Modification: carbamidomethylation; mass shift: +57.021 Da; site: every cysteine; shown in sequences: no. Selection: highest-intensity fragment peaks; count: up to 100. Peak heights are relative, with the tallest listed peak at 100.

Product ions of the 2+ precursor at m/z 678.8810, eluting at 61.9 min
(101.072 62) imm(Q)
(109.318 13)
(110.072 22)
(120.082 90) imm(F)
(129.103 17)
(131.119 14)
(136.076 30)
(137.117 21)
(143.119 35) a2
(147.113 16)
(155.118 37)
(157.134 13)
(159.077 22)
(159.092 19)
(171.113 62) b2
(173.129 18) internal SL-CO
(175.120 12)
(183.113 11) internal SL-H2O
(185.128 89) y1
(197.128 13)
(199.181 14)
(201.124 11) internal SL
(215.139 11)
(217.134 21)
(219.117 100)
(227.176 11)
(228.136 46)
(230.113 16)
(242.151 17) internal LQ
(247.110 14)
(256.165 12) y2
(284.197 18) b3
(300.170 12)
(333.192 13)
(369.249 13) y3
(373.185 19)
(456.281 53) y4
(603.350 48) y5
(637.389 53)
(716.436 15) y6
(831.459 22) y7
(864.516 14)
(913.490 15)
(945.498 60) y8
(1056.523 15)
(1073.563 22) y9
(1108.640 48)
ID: LGLQNDLFSLAR[+10.0083] (confidence 0.99)
Modifications: a heavy SILAC label on R12
Elemental formula: C54[13C]6H99N13[15N]4O18
Theoretical neutral mass: 1355.7437 Da
Matched intensity: 49%
From protein: Puromycin-sensitive aminopeptidase (NPEPPS, P55786)
Protein positions: 616-627
Observed mass: 1355.747 Da
Residues whose order the peaks leave open: L1-G2

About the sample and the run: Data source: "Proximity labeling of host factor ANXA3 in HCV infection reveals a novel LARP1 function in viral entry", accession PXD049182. The study looks for host proteins near annexin A3 (ANXA3) in hepatitis C virus-infected hepatoma cells, using BioID2 proximity labeling with SILAC quantification. ANXA3-BioID2 or BioID2-only cells, HCV-infected or uninfected, were biotin-labeled. SILAC-labeled Huh7.5 cells, biotin labeling, streptavidin pull-down of mixed light/heavy lysates, SDS-PAGE and in-gel trypsin digestion; nanoAcquity C18 60 min gradient, Q Exactive DDA top15 HCD. The sample: organism: Homo sapiens; hepatitis C virus; strain: Huh7.5; material: cell lysate streptavidin pull-down; extract: biotinylated proteins, streptavidin enrichment, in-gel trypsin digest. Peptides were produced with trypsin as the protease. Data were collected with HCD fragmentation on Q Exactive.